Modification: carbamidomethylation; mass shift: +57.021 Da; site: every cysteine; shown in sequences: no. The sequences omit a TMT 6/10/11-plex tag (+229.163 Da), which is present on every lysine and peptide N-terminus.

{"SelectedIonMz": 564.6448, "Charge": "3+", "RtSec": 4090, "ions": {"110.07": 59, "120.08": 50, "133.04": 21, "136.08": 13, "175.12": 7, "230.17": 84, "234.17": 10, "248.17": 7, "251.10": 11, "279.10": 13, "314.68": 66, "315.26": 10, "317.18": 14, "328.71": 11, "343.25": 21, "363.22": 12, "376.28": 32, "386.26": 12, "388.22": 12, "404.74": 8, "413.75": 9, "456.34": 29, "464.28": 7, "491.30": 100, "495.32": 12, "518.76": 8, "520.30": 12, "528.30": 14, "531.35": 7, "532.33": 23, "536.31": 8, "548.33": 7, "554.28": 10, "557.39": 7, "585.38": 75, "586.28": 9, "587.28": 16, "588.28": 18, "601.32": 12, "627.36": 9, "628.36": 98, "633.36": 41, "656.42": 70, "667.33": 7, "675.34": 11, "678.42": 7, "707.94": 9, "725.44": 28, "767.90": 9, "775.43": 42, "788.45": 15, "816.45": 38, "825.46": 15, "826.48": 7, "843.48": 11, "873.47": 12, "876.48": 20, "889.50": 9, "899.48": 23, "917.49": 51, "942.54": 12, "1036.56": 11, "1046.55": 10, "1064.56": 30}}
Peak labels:
y2: 491.30
y3: 628.36
y3++: 314.68
y4: 775.43
y4++: 388.22
y5: 876.48
y6++: 518.76
y7++: 554.28
y9++: 675.34
b1: 343.25
b2: 456.34
b3: 585.38
b4: 656.42
b5: 816.45
b6: 917.49
b7: 1064.56
b8++: 601.32
b6-H2O: 899.48
b7-H2O: 1046.55
a1: 315.26
a3: 557.39
a5: 788.45
a6: 889.50
a7: 1036.56
HK internal: 495.32
imm(H): 110.07
imm(F): 120.08
imm(C(cam)): 133.04
tag ion: 230.17
Sequences that fit:
1) LLEACTFHKD (99%)
Mods: only the fixed ones
Matched intensity: 69%
Bond coverage: 8 of 9
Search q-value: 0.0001

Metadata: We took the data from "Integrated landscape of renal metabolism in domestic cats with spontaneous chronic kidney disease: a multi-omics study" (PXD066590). The sample originates from Felis catus. Sample conditions: material: kidney medulla. Digestion: trypsin. The spectra were recorded on Orbitrap Fusion Lumos.